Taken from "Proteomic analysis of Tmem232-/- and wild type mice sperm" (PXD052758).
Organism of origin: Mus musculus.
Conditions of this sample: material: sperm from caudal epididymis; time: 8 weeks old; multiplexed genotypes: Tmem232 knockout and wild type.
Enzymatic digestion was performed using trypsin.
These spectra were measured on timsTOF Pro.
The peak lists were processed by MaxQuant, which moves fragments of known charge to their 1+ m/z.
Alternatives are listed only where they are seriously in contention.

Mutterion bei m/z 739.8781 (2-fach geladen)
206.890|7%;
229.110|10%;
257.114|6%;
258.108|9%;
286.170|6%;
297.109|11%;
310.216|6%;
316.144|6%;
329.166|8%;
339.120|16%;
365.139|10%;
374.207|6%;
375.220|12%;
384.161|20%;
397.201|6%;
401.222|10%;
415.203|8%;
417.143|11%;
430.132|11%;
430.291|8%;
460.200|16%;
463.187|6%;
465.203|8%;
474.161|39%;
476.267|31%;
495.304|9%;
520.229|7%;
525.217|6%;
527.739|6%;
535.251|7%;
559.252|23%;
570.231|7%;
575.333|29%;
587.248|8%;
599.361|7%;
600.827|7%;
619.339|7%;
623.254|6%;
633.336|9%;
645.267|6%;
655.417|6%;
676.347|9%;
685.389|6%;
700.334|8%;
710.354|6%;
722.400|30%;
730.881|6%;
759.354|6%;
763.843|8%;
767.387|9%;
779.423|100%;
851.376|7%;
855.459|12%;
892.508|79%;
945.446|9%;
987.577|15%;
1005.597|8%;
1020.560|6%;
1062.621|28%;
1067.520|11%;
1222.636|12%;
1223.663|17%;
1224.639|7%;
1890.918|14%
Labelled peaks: y3 +DLK 375.22 | y4 +T 476.27 | y5 +V 575.33 | y6 +F 722.40 | y7 +G 779.42 | y8 +L 892.51 | y9 +L 1005.60 | y10 +G 1062.62 | y11 +C[Carbamidomethyl] 1222.64 | y12^2 +E 676.35 | b2 +[Delta:H(2)C(2)]-TE 257.11 | b3 +C[Carbamidomethyl] 417.14 | b4 +G 474.16 | b5 +L 587.25 | b6 +L 700.33 | y9-H2O 987.58 | a5 559.25 | prec-H2O^2 730.88
ID: [Delta:H(2)C(2)]-TEC[Carbamidomethyl]GLLGFVTDLK, probability 0.90
Mods: an acetaldehyde adduct on the N-terminus and carbamidomethylation on C3 | Theoretical neutral mass: 1477.7487 Da | Matched intensity: 54% | Bonds covered: 10 of 12 | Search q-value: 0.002 | Observed mass: 1477.742 Da | Order not shown by the fragments: D11-K13